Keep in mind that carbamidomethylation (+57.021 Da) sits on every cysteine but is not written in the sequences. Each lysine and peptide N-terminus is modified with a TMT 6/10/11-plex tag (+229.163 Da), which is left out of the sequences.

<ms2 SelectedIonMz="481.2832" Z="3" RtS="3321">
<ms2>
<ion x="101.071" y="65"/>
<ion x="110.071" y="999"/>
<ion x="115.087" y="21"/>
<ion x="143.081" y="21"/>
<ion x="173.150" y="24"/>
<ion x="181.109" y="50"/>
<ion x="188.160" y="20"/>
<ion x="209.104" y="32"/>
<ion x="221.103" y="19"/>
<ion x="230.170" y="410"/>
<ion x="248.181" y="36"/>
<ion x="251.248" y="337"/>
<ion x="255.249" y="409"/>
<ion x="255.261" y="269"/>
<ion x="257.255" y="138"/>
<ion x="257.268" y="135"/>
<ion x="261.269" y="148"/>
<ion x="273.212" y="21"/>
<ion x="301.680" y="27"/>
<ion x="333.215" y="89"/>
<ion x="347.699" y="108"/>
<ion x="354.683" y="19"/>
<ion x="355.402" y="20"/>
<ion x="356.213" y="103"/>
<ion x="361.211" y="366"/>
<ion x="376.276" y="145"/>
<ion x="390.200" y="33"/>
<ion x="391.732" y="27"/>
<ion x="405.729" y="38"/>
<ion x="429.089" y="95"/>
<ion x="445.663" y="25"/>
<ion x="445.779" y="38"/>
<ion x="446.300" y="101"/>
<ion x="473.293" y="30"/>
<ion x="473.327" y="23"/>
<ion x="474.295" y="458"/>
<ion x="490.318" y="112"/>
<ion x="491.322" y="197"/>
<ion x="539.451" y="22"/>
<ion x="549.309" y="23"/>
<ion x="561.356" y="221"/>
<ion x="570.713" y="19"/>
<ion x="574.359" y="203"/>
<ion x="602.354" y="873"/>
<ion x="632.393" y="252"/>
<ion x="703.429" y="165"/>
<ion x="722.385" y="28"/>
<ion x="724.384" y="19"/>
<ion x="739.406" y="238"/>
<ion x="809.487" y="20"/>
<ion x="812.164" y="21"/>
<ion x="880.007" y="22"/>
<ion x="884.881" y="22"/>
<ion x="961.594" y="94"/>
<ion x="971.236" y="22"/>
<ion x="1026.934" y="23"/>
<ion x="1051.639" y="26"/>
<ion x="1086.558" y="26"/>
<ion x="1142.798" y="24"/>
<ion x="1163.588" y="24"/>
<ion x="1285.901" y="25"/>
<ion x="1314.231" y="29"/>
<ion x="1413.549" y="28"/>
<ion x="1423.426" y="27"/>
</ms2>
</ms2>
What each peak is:
| m/z | ion |
|---|---|
| 376.28 | y(1) +K |
| 490.32 | y(2) +N |
| 561.36 | y(3) +A |
| 632.39 | y(4) +A |
| 703.43 | y(5) +A |
| 361.21 | b(1) +M |
| 474.30 | b(2) +L |
| 602.35 | b(3) +Q |
| 739.41 | b(4) +H |
| 405.73 | b(5)²⁺ +A |
| 473.29 | y(2)-NH3 |
| 722.39 | b(4)-NH3 |
| 333.22 | a(1) |
| 446.30 | a(2) |
| 574.36 | a(3) |
| 115.09 | internal-AA-CO |
| 143.08 | internal-AA |
| 181.11 | internal-HA-CO |
| 209.10 | internal-HA |
| 101.07 | imm Q |
| 110.07 | imm H |
| 230.17 | whole tag |
Peptide candidates:
1. MLQHAAANK (near certain, 99%)
Modified residues: only the fixed ones | Formula: C57[13C]8H110N16[15N]2O16S | Calculated monoisotopic mass: 1440.8277 Da | Share of listed intensity explained: 64% | Bond coverage: 8 of 8 | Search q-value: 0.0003 | Species: Cyprinodon variegatus | Precursor neutral mass: 1440.828 Da

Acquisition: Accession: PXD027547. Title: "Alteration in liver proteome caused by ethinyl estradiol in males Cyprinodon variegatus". organism=Cyprinodon variegatus. The sample: run type: fraction series; material: liver; sex: male; TMT mix: 5 ethinyl estradiol 100 ng/L pools and 5 solvent control (DMSO) pools; time: 7 days exposure. The digest was prepared with trypsin. Instrument for these spectra: LTQ Orbitrap Elite.